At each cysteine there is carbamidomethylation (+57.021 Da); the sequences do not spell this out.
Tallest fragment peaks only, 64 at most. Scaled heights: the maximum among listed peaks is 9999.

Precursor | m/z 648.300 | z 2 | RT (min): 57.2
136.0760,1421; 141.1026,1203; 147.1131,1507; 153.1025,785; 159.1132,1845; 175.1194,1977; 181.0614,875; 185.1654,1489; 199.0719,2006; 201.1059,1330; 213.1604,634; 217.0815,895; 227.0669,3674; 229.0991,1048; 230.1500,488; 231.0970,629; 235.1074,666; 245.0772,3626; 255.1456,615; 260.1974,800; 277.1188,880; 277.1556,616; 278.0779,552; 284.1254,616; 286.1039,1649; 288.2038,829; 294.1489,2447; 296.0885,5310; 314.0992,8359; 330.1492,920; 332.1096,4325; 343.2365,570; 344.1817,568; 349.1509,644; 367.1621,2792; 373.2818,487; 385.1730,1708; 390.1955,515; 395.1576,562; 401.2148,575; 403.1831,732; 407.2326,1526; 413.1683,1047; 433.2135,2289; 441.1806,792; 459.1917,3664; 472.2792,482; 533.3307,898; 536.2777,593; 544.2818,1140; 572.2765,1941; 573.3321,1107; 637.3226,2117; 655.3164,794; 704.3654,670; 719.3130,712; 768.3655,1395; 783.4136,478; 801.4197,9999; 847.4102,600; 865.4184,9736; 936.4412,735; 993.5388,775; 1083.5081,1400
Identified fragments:
ion	m/z
y1	147.1131
y2	294.1489
y3	407.2326
y4	536.2777
y5	637.3226
y6	768.3655
y7	865.4184
y7^2	433.2135
b2	245.0772
b3	332.1096
y2-CH4SO	230.1500
y2-NH3	277.1188
y3-CH4SO	343.2365
y4-CH4SO	472.2792
y6-CH4SO	704.3654
y7-CH4SO	801.4197
y7-H2O	847.4102
y7-CH4SO^2	401.2148
b2-H2O	227.0669
b3-H2O	314.0992
b4-H2O	413.1683
a2	217.0815
int(PM-CO)	201.1059
int(PM)	229.0991
int(TE)	231.0970
int(PMT)	330.1492
int(TEI)	344.1817
int(PMTE)	459.1917
int(PMTEI)	572.2765
int(PMTEIM(ox))	719.3130
Proposed sequence: EDSVPMTEIM(ox)K
ID confidence: confident, 99%
Modified residues: oxidation on M10 | Molecular formula: C53H90N12O21S2 | Calculated mass: 1294.5785 Da | Backbone bonds with an ion: 9 of 10 | Precursor neutral mass: 1294.585 Da | Order not fixed by the main ion series: E1-D2

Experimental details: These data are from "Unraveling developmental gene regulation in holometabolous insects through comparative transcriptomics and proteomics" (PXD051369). Organism: Bombyx mori. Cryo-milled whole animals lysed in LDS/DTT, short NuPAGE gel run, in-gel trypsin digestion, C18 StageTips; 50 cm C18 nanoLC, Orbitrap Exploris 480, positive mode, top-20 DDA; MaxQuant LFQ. The sample was digested using trypsin. Acquisition details: instrument Orbitrap Exploris 480, fragmentation HCD.